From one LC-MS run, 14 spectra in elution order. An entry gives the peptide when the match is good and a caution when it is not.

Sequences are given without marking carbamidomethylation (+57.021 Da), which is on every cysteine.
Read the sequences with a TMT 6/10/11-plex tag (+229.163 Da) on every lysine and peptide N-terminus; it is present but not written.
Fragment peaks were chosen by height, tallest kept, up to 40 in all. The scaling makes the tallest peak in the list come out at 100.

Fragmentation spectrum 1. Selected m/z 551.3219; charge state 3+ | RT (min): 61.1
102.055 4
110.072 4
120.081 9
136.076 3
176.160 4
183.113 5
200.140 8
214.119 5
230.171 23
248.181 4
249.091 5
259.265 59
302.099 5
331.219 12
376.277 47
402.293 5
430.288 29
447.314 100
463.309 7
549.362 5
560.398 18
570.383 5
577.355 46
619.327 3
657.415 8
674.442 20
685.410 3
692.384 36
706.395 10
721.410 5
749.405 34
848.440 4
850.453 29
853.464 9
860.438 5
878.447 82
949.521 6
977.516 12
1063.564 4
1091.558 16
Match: TVFN[Deamidated]GEVNIAK via the M+1 peak, 90%
Modifications: deamidation on N4 | Calculated mass: 1649.9394 Da | Taxon: Bacillus subtilis
Fragment annotation:
mz,ion
102.055,E immonium
120.081,F immonium
214.119,VN internal
230.171,tag ion
302.099,N[Deamidated]GE internal
331.219,b1
376.277,y1
402.293,a2
430.288,b2
447.314,y2
549.362,a3
560.398,y3
577.355,b3
657.415,y4-NH3
674.442,y4
692.384,b4
721.410,a5
749.405,b5
850.453,a6
860.438,b6-H2O
878.447,b6
949.521,a7
977.516,b7
1063.564,a8
1091.558,b8

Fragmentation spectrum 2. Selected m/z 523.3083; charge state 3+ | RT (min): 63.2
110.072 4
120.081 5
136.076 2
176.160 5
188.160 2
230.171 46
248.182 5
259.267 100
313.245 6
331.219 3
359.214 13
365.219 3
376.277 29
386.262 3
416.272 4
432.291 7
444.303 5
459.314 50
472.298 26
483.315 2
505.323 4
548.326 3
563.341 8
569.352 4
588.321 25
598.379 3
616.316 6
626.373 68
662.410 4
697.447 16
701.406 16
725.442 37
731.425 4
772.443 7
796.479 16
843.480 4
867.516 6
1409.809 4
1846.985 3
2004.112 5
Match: ELPGVAALN[Ammonia-loss]DK, 75%
Fragment annotation:
mz,ion
230.171,tag ion
331.219,a1
359.214,b1
376.277,y1
444.303,a2
472.298,b2
569.352,b3
588.321,y3
598.379,a4
626.373,b4
697.447,a5
701.406,y4
725.442,b5
772.443,y5
796.479,b6
843.480,y6
867.516,b7

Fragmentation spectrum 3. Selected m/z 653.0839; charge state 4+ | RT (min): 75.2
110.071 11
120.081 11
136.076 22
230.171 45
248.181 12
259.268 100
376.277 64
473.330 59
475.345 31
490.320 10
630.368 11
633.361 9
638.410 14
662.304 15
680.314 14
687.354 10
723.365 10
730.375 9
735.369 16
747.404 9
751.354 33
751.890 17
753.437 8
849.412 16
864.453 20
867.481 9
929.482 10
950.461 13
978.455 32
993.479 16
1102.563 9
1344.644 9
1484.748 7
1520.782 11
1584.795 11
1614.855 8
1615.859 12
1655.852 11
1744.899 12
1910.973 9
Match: SM[Oxidation]ESAIEIGQTLGYINCPK + an aluminium ion in place of three protons (+23.958 Da) (site open), 40%
Fragment annotation:
mz,ion
136.076,Y immonium
230.171,tag ion
376.277,y1
473.330,y2
633.361,y3
662.304,b4-H2O
680.314,b4
687.354,b5-CH4SO
730.375,y4-NH3
747.404,y4
751.354,b5

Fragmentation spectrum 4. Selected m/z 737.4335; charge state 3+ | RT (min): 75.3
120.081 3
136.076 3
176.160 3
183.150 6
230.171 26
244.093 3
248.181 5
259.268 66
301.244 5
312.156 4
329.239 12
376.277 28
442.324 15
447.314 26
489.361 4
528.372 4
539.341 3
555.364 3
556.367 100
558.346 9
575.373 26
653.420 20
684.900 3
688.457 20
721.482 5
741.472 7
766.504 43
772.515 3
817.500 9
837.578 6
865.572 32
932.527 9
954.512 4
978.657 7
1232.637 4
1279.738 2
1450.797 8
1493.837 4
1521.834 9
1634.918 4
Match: VLNPIVIGNEN[Deamidated]EIQAK, 90% / VLNPIVIGN[Deamidated]ENEIQAK, 10%
Too few site-determining ions to place the modification firmly.
Modifications: deamidation on N11 | Calculated mass: 2209.2724 Da | Taxon: Bacillus subtilis
Fragment annotation for the first candidate:
mz,ion
230.171,tag ion
244.093,NE internal
301.244,a1
329.239,b1
376.277,y1
442.324,b2
447.314,y2
528.372,a3
539.341,b3-NH3
556.367,b3
558.346,y3-NH3
575.373,y3
653.420,b4
688.457,y4
766.504,b5
817.500,y5
837.578,a6
865.572,b6
932.527,y6
978.657,b7
1232.637,y9

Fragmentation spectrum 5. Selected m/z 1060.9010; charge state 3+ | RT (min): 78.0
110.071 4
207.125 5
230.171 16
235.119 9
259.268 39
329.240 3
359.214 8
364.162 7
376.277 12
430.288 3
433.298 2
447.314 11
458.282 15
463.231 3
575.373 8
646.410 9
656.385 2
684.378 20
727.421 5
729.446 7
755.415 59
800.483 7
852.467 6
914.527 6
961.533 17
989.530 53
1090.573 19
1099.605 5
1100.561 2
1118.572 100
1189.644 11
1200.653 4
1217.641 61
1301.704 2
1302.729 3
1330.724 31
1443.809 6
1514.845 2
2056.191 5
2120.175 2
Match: EVPEAPHEVLLALDATTGQNAM[Oxidation]AQAK via the M+2 peak, 95%
Modifications: oxidation on M22 | Calculated mass: 3177.6746 Da | Taxon: Bacillus subtilis
Fragment annotation:
mz,ion
110.071,H immonium
207.125,PH-CO internal
230.171,tag ion
235.119,PH internal
359.214,b1
364.162,PHE internal
376.277,y1
430.288,a2
447.314,y2
458.282,b2
463.231,PHEV internal
575.373,y3
646.410,y4
656.385,a4
684.378,b4
727.421,a5
729.446,y5-CH4SO
755.415,b5
800.483,y6-CH4SO
852.467,b6
914.527,y7-CH4SO
961.533,a7
989.530,b7
1090.573,a8
1099.605,y9-CH4SO
1100.561,b8-H2O
1118.572,b8
1189.644,a9
1200.653,y10-CH4SO
1217.641,b9
1301.704,y11-CH4SO
1302.729,a10
1330.724,b10
1443.809,b11
1514.845,b12

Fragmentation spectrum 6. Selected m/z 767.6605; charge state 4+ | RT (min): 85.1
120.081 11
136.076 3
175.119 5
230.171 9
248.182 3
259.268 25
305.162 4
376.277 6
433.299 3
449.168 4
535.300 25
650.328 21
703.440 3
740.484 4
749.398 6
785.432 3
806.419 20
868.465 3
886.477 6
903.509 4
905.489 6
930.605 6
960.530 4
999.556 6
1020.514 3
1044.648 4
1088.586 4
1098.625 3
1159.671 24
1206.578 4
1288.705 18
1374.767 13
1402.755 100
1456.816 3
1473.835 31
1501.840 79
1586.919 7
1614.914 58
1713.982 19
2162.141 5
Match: TELKNDENVLVFGEDVGVN[Deamidated]GGVFR via the M+1 peak, 90%
Modifications: deamidation on N19 | Calculated mass: 3065.6075 Da | Taxon: Bacillus subtilis
Fragment annotation:
mz,ion
120.081,F immonium
175.119,y1
230.171,tag ion
305.162,y2-NH3
449.168,FGED internal
535.300,y5
650.328,y6
749.398,y7
806.419,y8
905.489,y9
930.605,b4
1020.514,y10
1044.648,b5
1159.671,b6
1206.578,y12
1374.767,a8
1402.755,b8
1473.835,a9
1501.840,b9
1586.919,a10
1614.914,b10
1713.982,b11
2162.141,b15

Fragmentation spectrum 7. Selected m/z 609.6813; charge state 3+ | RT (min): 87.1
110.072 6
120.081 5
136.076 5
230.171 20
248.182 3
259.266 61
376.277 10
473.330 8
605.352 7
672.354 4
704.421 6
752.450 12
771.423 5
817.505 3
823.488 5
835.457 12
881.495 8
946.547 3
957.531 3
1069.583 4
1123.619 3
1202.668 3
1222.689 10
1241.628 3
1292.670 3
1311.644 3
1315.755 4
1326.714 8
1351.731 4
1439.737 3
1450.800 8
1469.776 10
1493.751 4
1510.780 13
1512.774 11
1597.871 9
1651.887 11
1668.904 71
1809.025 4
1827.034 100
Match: FVEVLEESGLPK + a sodium ion in place of a proton (+21.982 Da) (site open), 90%
Taxon: Bacillus subtilis
Fragment annotation:
mz,ion
120.081,F immonium
230.171,tag ion
376.277,y1
473.330,y2
605.352,b3
704.421,b4
817.505,b5
881.495,y6
946.547,b6
1123.619,y8
1222.689,y9
1241.628,b9
1351.731,y10
1450.800,y11
1827.034,precursor

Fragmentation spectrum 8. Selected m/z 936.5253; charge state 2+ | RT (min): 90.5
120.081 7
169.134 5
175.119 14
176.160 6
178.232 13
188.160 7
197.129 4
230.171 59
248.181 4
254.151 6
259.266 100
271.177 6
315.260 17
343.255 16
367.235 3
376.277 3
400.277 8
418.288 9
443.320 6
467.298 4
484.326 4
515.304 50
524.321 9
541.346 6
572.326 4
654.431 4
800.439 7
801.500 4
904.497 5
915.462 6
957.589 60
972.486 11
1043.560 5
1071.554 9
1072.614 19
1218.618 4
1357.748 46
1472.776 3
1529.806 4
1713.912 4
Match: IGN[Deamidated]GLDDGVFLGPVIR, 99%
Modifications: deamidation on N3 | Calculated mass: 1871.0356 Da | Taxon: Bacillus subtilis
Fragment annotation:
mz,ion
120.081,F immonium
169.134,PV-CO internal
175.119,y1
197.129,PV internal
230.171,tag ion
254.151,GPV internal
271.177,y2-NH3
315.260,a1
343.255,b1
367.235,LGPV internal
400.277,b2
467.298,y4-NH3
484.326,y4
515.304,b3
524.321,y5-NH3
541.346,y5
572.326,b4
654.431,y6
800.439,b6
801.500,y7
915.462,b7
957.589,y9
972.486,b8
1043.560,a9
1071.554,b9
1072.614,y10
1218.618,b10
1357.748,y13
1472.776,y14
1529.806,y15

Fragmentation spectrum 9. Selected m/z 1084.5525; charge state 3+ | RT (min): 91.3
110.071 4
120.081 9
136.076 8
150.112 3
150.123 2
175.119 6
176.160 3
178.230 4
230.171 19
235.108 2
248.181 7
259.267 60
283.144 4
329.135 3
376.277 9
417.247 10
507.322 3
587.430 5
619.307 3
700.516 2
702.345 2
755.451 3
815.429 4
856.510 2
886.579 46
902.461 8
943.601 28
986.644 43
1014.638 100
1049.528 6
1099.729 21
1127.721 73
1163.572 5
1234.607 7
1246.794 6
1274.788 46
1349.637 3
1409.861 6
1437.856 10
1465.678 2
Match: KLADGAIFYAVDDDANFSLM[Oxidation]SDLER via the M+1 peak, 90%
Modifications: oxidation on M20 | Calculated mass: 3249.6269 Da | Taxon: Bacillus subtilis
Fragment annotation:
mz,ion
120.081,F immonium
136.076,Y immonium
175.119,y1
230.171,tag ion
235.108,YA internal
417.247,y3
587.430,b1
619.307,y5
700.516,b2
702.345,y6-CH4SO
815.429,y7-CH4SO
886.579,b4
902.461,y8-CH4SO
943.601,b5
986.644,a6
1014.638,b6
1049.528,y9-CH4SO
1099.729,a7
1127.721,b7
1163.572,y10-CH4SO
1234.607,y11-CH4SO
1246.794,a8
1274.788,b8
1349.637,y12-CH4SO
1409.861,a9
1437.856,b9

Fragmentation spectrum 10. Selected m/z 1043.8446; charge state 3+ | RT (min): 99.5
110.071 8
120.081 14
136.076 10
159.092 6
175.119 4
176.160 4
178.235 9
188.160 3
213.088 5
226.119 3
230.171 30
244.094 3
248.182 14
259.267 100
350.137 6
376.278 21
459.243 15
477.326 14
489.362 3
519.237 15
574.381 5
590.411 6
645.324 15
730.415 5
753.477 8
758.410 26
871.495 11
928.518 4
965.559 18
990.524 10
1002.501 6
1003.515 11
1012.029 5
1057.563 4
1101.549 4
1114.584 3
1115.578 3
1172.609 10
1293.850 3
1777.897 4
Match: NDWLIGEGWNEN[Deamidated]QFETPDYLTK via the M+1 peak, 35% / NDWLIGEGWN[Deamidated]ENQFETPDYLTK via the M+1 peak, 35% / NDWLIGEGWN[Deamidated]EN[Deamidated]QFETPDYLTK, 15%
Either deamidation, or the instrument picked a heavier isotope.
Fragment annotation for the first candidate:
mz,ion
120.081,F immonium
136.076,Y immonium
159.092,W immonium
230.171,tag ion
244.094,GEG internal
376.278,y1
459.243,b2
477.326,y2
590.411,y3
645.324,b3
730.415,a4
753.477,y4
758.410,b4
871.495,b5
928.518,b6
965.559,y6
1057.563,b7
1114.584,b8
1115.578,b8 M+1

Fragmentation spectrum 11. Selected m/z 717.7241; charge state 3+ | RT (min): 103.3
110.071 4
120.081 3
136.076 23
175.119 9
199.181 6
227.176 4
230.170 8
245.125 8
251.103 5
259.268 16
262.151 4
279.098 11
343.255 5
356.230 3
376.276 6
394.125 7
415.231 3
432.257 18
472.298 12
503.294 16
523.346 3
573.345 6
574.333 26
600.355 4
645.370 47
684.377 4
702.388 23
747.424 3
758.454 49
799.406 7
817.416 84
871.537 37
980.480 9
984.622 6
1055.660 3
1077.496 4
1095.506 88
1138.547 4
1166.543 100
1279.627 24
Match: LETEDYDAIILAAAGLSR via the M+1 peak, 99%
Modifications: only the fixed ones | Calculated mass: 2149.1470 Da | Taxon: Bacillus subtilis
Fragment annotation:
mz,ion
136.076,Y immonium
175.119,y1
199.181,II-CO internal
227.176,II internal
230.170,tag ion
245.125,y2-NH3
251.103,DY-CO internal
262.151,y2
279.098,DY internal
343.255,b1
394.125,DYD internal
415.231,y4-NH3
432.257,y4
472.298,b2
503.294,y5
573.345,b3
574.333,y6
645.370,y7
684.377,b4-H2O
702.388,b4
758.454,y8
799.406,b5-H2O
817.416,b5
871.537,y9
980.480,b6
984.622,y10
1055.660,y11
1077.496,b7-H2O
1095.506,b7
1138.547,a8
1166.543,b8
1279.627,b9

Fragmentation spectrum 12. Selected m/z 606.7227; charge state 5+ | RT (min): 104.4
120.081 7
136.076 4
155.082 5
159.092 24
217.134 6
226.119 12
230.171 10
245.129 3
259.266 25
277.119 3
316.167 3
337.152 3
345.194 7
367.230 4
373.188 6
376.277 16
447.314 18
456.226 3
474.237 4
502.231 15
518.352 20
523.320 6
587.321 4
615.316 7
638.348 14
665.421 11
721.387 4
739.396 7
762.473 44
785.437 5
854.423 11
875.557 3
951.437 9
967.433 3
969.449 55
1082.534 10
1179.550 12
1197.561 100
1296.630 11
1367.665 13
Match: HGVDTN[Deamidated]DIDVAWVPGAFEIPFAAK via the M+1 peak, 90%
Modifications: deamidation on N6 | Calculated mass: 3027.5748 Da | Taxon: Bacillus subtilis
Fragment annotation:
mz,ion
120.081,F immonium
155.082,PG internal
159.092,W immonium
217.134,PF-CO internal
226.119,PGA internal
230.171,tag ion
245.129,PF internal
277.119,FE internal
316.167,PFA internal
367.230,b1
373.188,PGAF internal
376.277,y1
447.314,y2
502.231,PGAFE internal
518.352,y3
523.320,b3
615.316,PGAFEI internal
638.348,b4
665.421,y4
721.387,b5-H2O
739.396,b5
762.473,y5
854.423,b6
875.557,y6
951.437,b7-H2O
969.449,b7
1082.534,b8
1179.550,b9-H2O
1197.561,b9
1296.630,b10
1367.665,b11

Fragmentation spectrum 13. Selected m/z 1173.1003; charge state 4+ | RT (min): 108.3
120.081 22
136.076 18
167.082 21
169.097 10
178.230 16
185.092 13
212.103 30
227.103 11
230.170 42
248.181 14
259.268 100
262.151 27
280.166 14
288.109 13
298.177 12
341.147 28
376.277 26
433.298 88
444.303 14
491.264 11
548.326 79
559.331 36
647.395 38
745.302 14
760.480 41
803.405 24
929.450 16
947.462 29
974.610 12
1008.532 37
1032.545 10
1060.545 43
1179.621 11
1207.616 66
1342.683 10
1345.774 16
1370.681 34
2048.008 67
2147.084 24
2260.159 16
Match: TIN[Deamidated]EDGSLFYPSAPENPSPSLPNPSIVPAFCGETILVN[Deamidated]GK, 90%
Modifications: deamidation on N3 and deamidation on N38 | Calculated mass: 4688.3613 Da | Taxon: Bacillus subtilis
Fragment annotation:
mz,ion
120.081,F immonium
136.076,Y immonium
167.082,PS-H2O internal
169.097,AP internal
185.092,PS internal
212.103,NP internal
227.103,PE internal
230.170,tag ion
280.166,PSL-H2O internal
298.177,PSL internal
341.147,PEN internal
376.277,y1
433.298,y2
444.303,b2
548.326,y3
559.331,b3
647.395,y4
760.480,y5
803.405,b5
929.450,b7-H2O
947.462,b7
974.610,y7
1032.545,a8
1060.545,b8
1179.621,a9
1207.616,b9
1342.683,a10
1370.681,b10

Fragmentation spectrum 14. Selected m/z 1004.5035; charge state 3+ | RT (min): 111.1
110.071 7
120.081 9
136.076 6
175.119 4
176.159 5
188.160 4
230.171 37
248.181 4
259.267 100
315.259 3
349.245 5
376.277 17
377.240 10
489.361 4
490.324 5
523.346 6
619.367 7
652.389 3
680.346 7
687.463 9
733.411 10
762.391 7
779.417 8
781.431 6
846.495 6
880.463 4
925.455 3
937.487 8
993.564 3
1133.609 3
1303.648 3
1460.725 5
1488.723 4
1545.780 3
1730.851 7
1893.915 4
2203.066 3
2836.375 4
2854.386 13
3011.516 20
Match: FLENLFSEQEIEYLSHEEFK plus a sodium ion in place of a proton (+21.982 Da), site not determined, 90%
Taxon: Bacillus subtilis
Fragment annotation:
mz,ion
110.071,H immonium
120.081,F immonium
136.076,Y immonium
230.171,tag ion
349.245,a1
376.277,y1
377.240,b1
490.324,b2
523.346,y2
619.367,b3
652.389,y3
733.411,b4
781.431,y4
846.495,b5
993.564,b6
1460.725,a10
1488.723,b10
1730.851,b12
1893.915,b13
3011.516,precursor

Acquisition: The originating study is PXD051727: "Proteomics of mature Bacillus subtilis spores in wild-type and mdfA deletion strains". The sample was obtained from Bacillus subtilis PY79. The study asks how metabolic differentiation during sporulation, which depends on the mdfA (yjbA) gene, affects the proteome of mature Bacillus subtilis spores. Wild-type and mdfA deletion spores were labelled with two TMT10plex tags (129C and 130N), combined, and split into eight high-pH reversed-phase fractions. Sample details: strain: PY79; material: mature spores; extract: high pH reversed-phase peptide fraction; fraction: 4. Proteolysis: trypsin. Data acquired on Orbitrap Fusion.